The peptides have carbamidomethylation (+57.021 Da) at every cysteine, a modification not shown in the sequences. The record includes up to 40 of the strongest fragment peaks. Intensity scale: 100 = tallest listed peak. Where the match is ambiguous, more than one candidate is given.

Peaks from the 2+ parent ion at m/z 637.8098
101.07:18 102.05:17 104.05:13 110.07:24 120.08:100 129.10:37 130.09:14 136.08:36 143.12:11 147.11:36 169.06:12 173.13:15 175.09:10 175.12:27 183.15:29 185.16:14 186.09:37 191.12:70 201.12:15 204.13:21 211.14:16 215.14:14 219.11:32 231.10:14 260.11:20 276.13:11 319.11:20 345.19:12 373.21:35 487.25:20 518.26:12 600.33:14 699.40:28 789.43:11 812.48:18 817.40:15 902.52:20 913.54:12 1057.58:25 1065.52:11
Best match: ANAGYQTFFAGK
How sure: high, 90%
Chemical formula: C59H83N15O17 | Bonds covered: 3 of 11 | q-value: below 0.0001 | From protein: N-acetylglucosamine-6-sulfatase (GNS, A0A671XAC5)
Peak assignments: y1 at 147.11, y2 at 204.13, b2 at 186.09, y1-H2O at 129.10, y1-NH3 at 130.09, b2-NH3 at 169.06, immonium Q at 101.07, immonium F at 120.08, immonium Y at 136.08
Further peaks fit a co-eluting peptide: AFGSTIVINPEK, 2+, precursor 638.35. Ions: b2 at 219.11, b3 at 276.13, y3 at 373.21, y4 at 487.25, y5 at 600.33, y6 at 699.40, y7 at 812.48, y8 at 913.54, y10 at 1057.58

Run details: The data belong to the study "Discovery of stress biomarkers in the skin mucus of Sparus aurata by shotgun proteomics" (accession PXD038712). The sample was obtained from Sparus aurata. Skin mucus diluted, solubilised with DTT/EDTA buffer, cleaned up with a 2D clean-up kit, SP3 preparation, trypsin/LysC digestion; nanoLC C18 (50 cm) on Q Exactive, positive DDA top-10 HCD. Sample details: material: skin mucus; treatment: hypoxia. The peptides come from proteins digested with trypsin. For these measurements the instrument was Q Exactive.